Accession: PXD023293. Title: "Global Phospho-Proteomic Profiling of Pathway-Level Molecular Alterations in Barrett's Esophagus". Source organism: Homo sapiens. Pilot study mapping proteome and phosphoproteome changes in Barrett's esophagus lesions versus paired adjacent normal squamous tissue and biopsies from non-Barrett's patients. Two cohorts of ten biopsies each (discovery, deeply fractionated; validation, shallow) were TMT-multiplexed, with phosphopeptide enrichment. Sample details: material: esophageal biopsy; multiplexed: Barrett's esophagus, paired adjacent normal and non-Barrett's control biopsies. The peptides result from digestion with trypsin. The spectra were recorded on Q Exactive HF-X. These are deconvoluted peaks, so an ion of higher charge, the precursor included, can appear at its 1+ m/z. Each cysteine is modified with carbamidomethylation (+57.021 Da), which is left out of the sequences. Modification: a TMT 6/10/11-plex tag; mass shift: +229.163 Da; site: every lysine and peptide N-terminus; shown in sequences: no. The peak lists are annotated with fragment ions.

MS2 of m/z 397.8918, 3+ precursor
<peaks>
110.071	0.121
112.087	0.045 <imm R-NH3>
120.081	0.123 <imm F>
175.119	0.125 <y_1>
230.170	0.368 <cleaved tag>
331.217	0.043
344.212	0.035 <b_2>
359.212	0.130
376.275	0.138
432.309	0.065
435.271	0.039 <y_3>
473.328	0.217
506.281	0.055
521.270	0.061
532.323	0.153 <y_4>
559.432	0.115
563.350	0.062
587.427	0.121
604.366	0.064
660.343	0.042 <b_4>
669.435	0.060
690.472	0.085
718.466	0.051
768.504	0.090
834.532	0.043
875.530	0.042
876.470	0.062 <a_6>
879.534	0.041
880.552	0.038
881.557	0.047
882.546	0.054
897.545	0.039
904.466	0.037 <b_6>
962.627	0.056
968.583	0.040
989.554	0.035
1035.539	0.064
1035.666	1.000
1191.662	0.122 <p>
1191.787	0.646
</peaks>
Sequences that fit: {"GGCRPFLR": 0.90}
Calculated monoisotopic mass: 1190.6545 Da
Cleavages seen: 5 of 7
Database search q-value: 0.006
Measured neutral mass: 1190.654 Da
Stretches of unproven order: G1-G2, C3-R4